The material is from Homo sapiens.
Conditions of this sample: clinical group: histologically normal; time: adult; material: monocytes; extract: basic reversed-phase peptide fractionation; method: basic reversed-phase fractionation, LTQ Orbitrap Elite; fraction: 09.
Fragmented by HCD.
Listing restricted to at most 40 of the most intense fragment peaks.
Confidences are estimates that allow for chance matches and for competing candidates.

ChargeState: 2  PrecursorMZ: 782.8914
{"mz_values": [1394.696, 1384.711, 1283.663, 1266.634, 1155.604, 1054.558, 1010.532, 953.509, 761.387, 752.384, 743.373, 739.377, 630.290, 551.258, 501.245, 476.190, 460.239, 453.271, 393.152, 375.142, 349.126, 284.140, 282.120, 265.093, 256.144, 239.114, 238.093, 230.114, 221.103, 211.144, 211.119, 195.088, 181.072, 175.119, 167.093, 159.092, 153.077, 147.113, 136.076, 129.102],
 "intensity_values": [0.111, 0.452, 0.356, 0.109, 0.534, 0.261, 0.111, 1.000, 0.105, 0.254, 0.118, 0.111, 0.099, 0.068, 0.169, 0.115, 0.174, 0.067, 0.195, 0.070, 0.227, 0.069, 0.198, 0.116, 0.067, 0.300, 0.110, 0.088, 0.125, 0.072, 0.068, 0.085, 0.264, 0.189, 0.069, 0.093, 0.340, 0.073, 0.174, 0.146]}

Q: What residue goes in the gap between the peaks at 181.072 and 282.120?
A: The two peaks differ by 101.048; this matches threonine (T), residue mass 101.048.

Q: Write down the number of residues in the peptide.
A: It has 12 residues.

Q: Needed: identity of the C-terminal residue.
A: The residue is arginine (R).

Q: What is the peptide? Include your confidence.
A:
* [+43.0058]-HTQTTPLIEYYR | 0.99

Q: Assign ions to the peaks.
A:
ion	m/z
Y immonium	136.076
a1+	153.077
y1+	175.119
b1+	181.072
PL internal	211.144
TQ internal	230.114
b2+	282.120
b3-NH3+	393.152
PLIE internal	453.271
y3+	501.245
y4+	630.290
y5+	743.373
y7+	953.509
y8+	1054.558
y9+	1155.604
y10-NH3+	1266.634
y10+	1283.663
y11+	1384.711